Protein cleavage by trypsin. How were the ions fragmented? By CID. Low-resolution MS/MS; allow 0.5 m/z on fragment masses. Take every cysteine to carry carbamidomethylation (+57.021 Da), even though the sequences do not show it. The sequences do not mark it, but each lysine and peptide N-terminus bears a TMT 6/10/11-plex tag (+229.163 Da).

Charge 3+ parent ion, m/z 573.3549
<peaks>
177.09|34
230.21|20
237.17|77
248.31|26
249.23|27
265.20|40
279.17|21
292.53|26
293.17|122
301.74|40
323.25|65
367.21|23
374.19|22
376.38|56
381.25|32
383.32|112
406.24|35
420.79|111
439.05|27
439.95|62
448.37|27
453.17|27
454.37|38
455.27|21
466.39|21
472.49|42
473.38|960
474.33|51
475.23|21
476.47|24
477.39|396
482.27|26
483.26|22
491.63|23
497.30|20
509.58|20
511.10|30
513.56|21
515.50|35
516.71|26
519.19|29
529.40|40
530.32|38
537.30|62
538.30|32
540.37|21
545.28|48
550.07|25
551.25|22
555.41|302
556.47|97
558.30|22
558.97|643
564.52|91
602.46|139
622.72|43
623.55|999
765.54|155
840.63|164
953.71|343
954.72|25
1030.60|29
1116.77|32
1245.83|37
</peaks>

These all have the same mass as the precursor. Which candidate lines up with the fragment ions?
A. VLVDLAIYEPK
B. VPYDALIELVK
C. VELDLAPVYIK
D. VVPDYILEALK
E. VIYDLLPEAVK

Answer: A
Matched b and y ions by option: 13 for A, 3 for B, 2 for C, 1 for D and 2 for E.

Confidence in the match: confident
Peak annotations:
ion	m/z
b9(2+)	623.55
y2	473.38
b8(2+)	558.97
b7(2+)	477.39
b7	953.71
b6	840.63
y4	765.54
y3	602.46
y4(2+)	383.32
b6(2+)	420.79
y5(2+)	439.95
y1	376.38
y2 iso1	474.33
y3(2+)	301.74
b9	1245.83
b8	1116.77
b7 iso1	954.72
a3	513.56